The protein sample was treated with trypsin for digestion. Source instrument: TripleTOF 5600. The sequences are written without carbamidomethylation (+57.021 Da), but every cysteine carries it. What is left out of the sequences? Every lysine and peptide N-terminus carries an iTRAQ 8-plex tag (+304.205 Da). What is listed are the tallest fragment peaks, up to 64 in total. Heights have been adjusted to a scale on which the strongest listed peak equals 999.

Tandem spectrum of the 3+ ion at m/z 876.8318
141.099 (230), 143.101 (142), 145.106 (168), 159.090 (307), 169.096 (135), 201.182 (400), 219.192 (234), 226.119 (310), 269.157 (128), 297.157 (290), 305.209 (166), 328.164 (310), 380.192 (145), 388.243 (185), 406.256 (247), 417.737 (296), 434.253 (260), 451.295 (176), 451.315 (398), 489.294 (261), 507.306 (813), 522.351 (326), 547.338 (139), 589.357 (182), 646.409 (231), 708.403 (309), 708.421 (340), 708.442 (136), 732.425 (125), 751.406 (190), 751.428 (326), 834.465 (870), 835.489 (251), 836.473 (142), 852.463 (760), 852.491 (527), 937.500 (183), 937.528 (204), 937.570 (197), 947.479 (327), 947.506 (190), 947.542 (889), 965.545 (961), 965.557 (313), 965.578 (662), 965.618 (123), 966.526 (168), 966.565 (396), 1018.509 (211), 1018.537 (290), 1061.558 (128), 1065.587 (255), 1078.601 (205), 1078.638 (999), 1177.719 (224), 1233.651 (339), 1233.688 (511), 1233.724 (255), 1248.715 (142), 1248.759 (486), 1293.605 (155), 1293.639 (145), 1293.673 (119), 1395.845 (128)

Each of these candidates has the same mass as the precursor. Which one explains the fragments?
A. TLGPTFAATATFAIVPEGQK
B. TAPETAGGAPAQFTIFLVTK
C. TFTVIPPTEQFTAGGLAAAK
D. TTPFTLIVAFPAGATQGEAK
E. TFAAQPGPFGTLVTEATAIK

D, sequence TTPFTLIVAFPAGATQGEAK. Series b and y, matched ions: 2 for A, 2 for B, 3 for C, 16 for D and 2 for E.

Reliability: 99%
Ion assignments:
451.315  y1
522.351  y2
708.421  y4
836.473  y5
937.528  y6
1065.587  y8
1233.688  y10
406.256  b1
507.306  b2
751.428  b4
852.463  b5
965.557  b6
1078.638  b7
1177.719  b8
1248.759  b9
1395.845  b10
489.294  b2-H2O
834.465  b5-H2O
947.542  b6-H2O
937.570  a6
169.096  int. PA
226.119  int. PAG
297.157  int. PAGA
305.209  whole tag